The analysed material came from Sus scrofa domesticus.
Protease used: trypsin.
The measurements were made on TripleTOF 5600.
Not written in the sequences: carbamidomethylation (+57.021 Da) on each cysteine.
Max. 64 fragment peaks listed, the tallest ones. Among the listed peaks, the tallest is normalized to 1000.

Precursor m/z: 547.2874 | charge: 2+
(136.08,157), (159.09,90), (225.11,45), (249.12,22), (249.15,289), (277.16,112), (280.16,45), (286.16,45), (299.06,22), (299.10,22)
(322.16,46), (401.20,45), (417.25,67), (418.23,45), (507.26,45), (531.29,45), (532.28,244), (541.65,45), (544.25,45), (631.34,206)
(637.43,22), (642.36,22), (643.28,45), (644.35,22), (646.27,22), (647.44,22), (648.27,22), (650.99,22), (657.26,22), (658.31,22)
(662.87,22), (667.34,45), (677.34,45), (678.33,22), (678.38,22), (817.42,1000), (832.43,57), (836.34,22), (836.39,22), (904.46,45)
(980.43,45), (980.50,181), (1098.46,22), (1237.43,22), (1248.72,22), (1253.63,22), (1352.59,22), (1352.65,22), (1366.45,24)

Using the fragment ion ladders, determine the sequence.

With m/z 547.2874 and charge 2+, the precursor has a neutral mass of 1092.560 Da.

y series from the C-terminal end, starting value H2O + H+ (19.018):
y? 417.25: +398.23 = a gap that this step does not resolve
y? 532.28: +115.03 = D
y? 631.34: +99.06 = V
y? 817.42: +186.08 = W
y? 980.50: +163.08 = Y
Subtract the last y ion from the whole peptide (MH+): 113.07 = L/I

b ions read from the N-terminal end; the starting point is a proton (1.007):
b2 277.16: +276.15 = a gap, perhaps L/I + Y
b? 677.34: +400.18 = a gap that this step does not resolve
Subtracting water and the last b ion from MH+: 398.22 = a gap that this step does not resolve

From these steps alone: LYWVD<gap 398.23>. Mass does not tell L from I, so L stands for either.

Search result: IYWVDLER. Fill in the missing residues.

398.23: LER, 398.228 by calculation
Whole peptide: calculated 1092.560 Da, measured 1092.560.

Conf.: 99%
Peak assignments:
136.08  imm(Y)
159.09  imm(W)
277.16  b2
417.25  y3
532.28  y4
631.34  y5
677.34  b5
817.42  y6
980.50  y7